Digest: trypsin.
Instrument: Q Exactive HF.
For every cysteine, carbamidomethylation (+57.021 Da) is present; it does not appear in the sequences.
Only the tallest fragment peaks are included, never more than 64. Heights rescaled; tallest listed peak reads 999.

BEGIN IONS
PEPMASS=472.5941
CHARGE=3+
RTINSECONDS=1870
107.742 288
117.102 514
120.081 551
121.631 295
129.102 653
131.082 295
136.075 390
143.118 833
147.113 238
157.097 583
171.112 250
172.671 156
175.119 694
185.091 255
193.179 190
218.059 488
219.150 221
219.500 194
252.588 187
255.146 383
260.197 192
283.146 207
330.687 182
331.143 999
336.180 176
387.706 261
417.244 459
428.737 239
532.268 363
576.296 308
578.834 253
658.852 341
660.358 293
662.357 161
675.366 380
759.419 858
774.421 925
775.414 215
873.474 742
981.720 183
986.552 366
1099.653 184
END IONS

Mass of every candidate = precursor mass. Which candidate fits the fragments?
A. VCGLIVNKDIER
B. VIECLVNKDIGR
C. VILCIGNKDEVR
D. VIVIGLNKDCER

A, VCGLIVNKDIER. Match counts for b and y ions: 12 for A, 2 for B, 2 for C and 2 for D.

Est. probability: 99%
Interpreted peaks:
y1	175.119
y3	417.244
y4	532.268
y5	660.358
y5++	330.687
y6	774.421
y6++	387.706
y7	873.474
y8	986.552
y9	1099.653
y10++	578.834
y11++	658.852
y7-NH3++	428.737
int CGL	331.143